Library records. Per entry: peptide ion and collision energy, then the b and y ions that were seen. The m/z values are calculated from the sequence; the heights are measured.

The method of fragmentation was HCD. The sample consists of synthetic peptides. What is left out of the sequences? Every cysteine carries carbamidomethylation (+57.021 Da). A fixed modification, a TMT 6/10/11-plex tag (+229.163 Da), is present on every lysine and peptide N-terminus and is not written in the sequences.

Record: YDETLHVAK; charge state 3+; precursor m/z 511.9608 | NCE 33
<peaks>
342.224,31 y4++
376.276,24 y1+
393.234,1 b1+
398.766,2 y5++
447.313,100 y2+
494.750,51 b6++
508.260,10 b2+
513.811,4 y7++
544.285,9 b7++
546.381,68 y3+
579.803,3 b8++
637.303,10 b3+
683.440,11 y4+
738.351,29 b4+
796.524,1 y5+
851.435,63 b5+
988.494,1 b6+
</peaks>

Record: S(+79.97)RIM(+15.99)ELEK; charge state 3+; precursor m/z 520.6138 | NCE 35
<peaks>
277.138,20 b2++
309.705,4 y3++
333.681,12 b3++
376.276,66 y1+
397.169,5 b1+
407.198,10 b4++
447.744,4 y5++
471.720,7 b5++
505.318,100 y2+
528.262,5 b6++
582.336,8 y7++
592.783,4 b7++
618.402,48 y3+
747.445,22 y4+
894.480,5 y5+
1007.564,4 y6+
</peaks>

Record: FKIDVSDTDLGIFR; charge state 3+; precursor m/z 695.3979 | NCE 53
<peaks>
175.119,100 y1+
322.187,23 y2+
367.752,15 b2++
377.239,43 b1+
424.294,6 b3++
435.271,5 y3+
481.807,78 b4++
492.293,14 y4+
531.342,5 b5++
574.858,5 b6++
605.377,71 y5+
632.371,15 b7++
720.404,3 y6+
734.497,5 b2+
740.408,7 b9++
821.452,12 y7+
962.608,4 b4+
1023.511,1 y9+
1122.579,4 y10+
</peaks>

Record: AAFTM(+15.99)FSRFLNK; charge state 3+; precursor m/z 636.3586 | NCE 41
<peaks>
301.207,75 b1+
302.205,7 y3++
372.244,75 b2+
376.276,74 y1+
453.790,21 y5++
490.319,100 y2+
497.306,14 y6++
519.313,58 b3+
570.840,23 y7++
579.302,4 b8++
603.403,65 y3+
620.361,58 b4+
750.471,58 y4+
767.396,16 b5+
768.416,5 y10++
1531.793,9 b11+
</peaks>

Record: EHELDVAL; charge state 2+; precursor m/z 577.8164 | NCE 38
<peaks>
132.102,4 y1+
203.139,5 y2+
359.213,3 b1+
369.703,10 b4++
427.216,100 b5++
476.750,4 b6++
496.272,11 b2+
512.269,1 b7++
625.314,13 b3+
738.398,3 b4+
853.425,20 b5+
952.494,2 b6+
</peaks>